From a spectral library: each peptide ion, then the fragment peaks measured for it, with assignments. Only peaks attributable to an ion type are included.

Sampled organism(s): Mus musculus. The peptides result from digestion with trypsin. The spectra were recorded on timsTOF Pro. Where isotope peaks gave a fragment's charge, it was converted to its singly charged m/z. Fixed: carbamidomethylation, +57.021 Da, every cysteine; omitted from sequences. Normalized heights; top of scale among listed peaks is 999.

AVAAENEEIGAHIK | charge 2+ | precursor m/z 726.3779
242.147 178 b3
497.258 277 y9-NH3 2+
525.304 253 y5
638.390 611 y6
641.324 327 y12 2+
767.441 402 y7
786.358 219 a8
814.357 230 b8
878.466 111 y8-H2O
1010.534 999 y9
1139.576 462 y10
1210.628 167 y11
1281.633 327 y12
Match confidence: 99%

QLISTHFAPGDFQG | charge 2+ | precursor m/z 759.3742
242.150 92 b2
270.107 85 internal PGD
334.138 135 y3-NH3
337.221 58 b3-H2O
351.165 112 y3
355.234 72 b3
603.241 158 y6-NH3
620.267 999 y6
662.356 112 b6-H2O
663.349 234 b6-NH3
691.314 268 y7
810.416 376 b7-NH3
827.438 224 b7
880.471 91 b8-H2O
881.457 864 b8-NH3
898.476 562 b8
1052.558 75 b10
1076.481 91 y10
1149.559 248 b11-H2O
1150.564 399 b11-NH3
1163.521 124 y11
1167.586 94 b11
1276.613 55 y12
1314.653 115 b12
1424.696 57 b13-H2O
Match confidence: 99%

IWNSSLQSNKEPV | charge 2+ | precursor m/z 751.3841
272.178 60 a2
300.166 243 b2
501.244 163 b4
569.285 206 y5-NH3
673.352 999 y6
683.831 349 b12-H2O 2+
784.377 292 y7-NH3
916.448 172 b8
1001.531 109 y9
1012.499 198 b9-H2O
1088.560 272 y10
1184.589 60 y11-H2O
1202.588 556 y11
1287.628 72 b11
Match confidence: 99%

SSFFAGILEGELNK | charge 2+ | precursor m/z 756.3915
357.209 141 y3-NH3
469.201 202 b4
560.296 147 y5
597.262 404 b6
689.348 454 y6
747.386 164 prec-H2O 2+
802.438 441 y7
955.525 117 y9-NH3
972.533 557 y9
1043.584 999 y10
1190.633 407 y11
Match confidence: 99%